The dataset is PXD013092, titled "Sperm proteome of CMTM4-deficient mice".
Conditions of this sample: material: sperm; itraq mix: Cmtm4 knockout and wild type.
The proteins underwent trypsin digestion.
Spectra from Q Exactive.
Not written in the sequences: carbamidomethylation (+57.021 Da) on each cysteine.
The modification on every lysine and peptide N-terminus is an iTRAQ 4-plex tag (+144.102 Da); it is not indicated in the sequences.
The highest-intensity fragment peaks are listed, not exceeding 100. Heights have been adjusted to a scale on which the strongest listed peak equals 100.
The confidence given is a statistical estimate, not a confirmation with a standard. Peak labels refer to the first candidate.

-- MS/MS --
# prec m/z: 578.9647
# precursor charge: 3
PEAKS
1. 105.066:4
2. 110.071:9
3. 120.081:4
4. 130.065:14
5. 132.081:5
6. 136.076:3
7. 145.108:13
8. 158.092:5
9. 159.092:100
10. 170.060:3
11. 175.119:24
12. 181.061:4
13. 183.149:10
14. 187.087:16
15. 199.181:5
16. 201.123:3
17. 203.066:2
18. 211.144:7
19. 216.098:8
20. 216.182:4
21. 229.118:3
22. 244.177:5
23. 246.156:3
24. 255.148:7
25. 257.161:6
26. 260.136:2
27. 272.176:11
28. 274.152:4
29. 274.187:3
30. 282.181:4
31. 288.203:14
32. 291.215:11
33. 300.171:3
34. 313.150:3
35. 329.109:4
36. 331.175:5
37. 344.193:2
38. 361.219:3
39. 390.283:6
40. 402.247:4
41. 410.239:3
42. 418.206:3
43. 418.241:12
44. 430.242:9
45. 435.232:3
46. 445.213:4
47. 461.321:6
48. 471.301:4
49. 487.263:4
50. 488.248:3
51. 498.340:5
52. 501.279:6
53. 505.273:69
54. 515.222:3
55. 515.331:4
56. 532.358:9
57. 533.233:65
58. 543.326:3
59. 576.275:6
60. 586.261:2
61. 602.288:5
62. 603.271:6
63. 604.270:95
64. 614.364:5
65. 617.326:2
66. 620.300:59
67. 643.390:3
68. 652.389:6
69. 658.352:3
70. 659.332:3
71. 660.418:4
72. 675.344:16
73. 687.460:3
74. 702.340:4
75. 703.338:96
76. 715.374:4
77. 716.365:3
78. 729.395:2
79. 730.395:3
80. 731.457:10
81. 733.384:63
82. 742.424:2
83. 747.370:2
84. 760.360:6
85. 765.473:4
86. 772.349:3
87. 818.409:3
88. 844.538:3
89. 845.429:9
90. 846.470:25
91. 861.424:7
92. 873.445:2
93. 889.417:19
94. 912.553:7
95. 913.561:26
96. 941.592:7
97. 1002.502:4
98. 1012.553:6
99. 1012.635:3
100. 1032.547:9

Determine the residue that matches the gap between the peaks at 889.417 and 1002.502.
That is a gap of 113.085, so it matches leucine or isoleucine (L/I) (residue mass 113.084).

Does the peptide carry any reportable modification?
None.

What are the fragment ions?
y1 +R (175.119) | y2 +V (274.187) | y3 +S (361.219) | y4 +G (418.241) | y5 +S (505.273) | y6 +D (620.300) | y7 +L (733.384) | y8 +L (846.470) | y9 +W (1032.547) | b1 +E (274.152) | b2 +G (331.175) | b3 +S (418.206) | b4 +D (533.233) | b5 +A (604.270) | b6 +V (703.338) | b7 +W (889.417) | b8 +L (1002.502) | y1-NH3 (158.092) | y2-NH3 (257.161) | y3-NH3 (344.193) | y5-H2O (487.263) | y5-NH3 (488.248) | y6-H2O (602.288) | y6-NH3 (603.271) | y7-H2O (715.374) | b4-H2O (515.222) | b5-H2O (586.261) | a1 (246.156) | a5 (576.275) | a6 (675.344) | a7 (861.424) | int LD-CO (201.123) | int SD (203.066) | int LD (229.118) | int WL-CO (272.176) | int WL (300.171) | imm(W) (159.092) | whole tag (145.108)

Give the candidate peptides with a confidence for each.
EGSDAVWLLDSGSVR (confidence 0.99)

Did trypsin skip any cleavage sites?
None were missed.

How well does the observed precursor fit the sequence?
m/z calculated: 578.9641. Resulting error: +1.0 ppm.